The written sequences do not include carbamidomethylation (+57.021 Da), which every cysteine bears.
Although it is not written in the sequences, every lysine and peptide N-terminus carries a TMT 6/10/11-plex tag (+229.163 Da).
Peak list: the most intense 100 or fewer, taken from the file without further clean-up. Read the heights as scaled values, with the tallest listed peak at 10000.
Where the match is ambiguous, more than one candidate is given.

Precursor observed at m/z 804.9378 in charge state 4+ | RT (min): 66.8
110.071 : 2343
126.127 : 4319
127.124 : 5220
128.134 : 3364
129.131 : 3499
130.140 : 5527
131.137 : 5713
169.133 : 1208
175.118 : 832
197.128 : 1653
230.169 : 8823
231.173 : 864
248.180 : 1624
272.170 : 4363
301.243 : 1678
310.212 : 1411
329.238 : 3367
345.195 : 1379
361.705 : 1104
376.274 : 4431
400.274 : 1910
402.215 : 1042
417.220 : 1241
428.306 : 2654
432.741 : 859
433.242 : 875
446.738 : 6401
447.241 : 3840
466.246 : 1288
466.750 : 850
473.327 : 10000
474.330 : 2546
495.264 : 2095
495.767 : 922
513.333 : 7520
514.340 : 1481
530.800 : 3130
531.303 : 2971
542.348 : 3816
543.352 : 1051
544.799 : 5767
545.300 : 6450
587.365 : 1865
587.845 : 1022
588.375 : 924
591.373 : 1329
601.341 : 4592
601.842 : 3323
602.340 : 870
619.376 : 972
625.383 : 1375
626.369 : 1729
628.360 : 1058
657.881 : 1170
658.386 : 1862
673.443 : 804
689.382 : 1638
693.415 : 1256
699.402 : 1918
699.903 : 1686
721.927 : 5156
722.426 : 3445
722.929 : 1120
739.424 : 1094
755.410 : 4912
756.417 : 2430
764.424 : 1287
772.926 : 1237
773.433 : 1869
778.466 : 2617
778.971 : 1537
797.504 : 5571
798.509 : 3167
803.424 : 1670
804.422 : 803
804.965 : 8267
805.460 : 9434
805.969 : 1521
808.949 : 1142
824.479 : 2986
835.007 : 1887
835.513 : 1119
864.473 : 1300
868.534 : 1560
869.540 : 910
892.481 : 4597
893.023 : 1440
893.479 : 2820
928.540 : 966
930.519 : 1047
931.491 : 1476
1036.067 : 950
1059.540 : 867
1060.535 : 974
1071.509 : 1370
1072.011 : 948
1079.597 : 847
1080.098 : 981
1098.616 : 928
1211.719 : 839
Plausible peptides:
1) VVNM(+15.99)NQQSDTADLLGGFKPVDHK | confident, 99%
Formula: C132[13C]12H233N34[15N]3O43S
Matched intensity: 40%
Cleavages seen: 15 of 22
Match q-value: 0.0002
From protein: Midasin (Mdn1, A2ANY6)
Taxon: Mus musculus
Precursor neutral mass: 3215.722 Da
Stretches of unproven order: N5-Q6, S8-D12, G16-F17, P19-V20
Annotation: Imm-H = 110.071, tag reporter = 126.127, tag reporter = 127.124, tag reporter = 128.134, tag reporter = 129.131, tag reporter = 130.140, tag reporter = 131.137, intact tag = 230.169, intact tag isotope = 231.173, a1 = 301.243, b1 = 329.238, y1 = 376.274, b2 = 428.306, y2 = 513.333, y2 isotope = 514.340, b3 = 542.348, b3 isotope = 543.352, y6 2+ = 591.373, GGFK internal = 619.376, b4-CH4SO = 625.383, y3 = 628.360, b4 = 689.382, y8 2+ = 693.415, y9 2+ = 721.927, y9 2+ isotope = 722.426, y9 2+ 2nd isotope = 722.929, b5-CH4SO = 739.424, y10 2+ = 778.466, y10 2+ isotope = 778.971, y5 = 824.479, y11 2+ = 835.007, y11 2+ isotope = 835.513, b6 = 931.491, b7 = 1059.540, b7 isotope = 1060.535, y16 2+ = 1079.597, y16 2+ isotope = 1080.098
Apparently also in the isolation window: VAPEEHPVLLTEAPLNPK, 3+, precursor 804.80. Ions: b2 = 400.274, y2 = 473.327, b4 = 626.369, b5 = 755.410, y5 = 797.504, y9 = 1211.719

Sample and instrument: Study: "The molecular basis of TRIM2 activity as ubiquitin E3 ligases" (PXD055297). Species listed for the study: Homo sapiens and Mus musculus. The study identifies ubiquitination substrates of the E3 ligase TRIM2 with ubiquitin-specific proximity labelling and TMT proteomics in transfected HEK293-T cells, maps TMEM106B ubiquitination sites and interactors, and profiles the full proteome of wild type versus TRIM2/TRIM3 double knockout mouse stem cell-derived neurons. Protease for the digest: trypsin. Fragmented by HCD.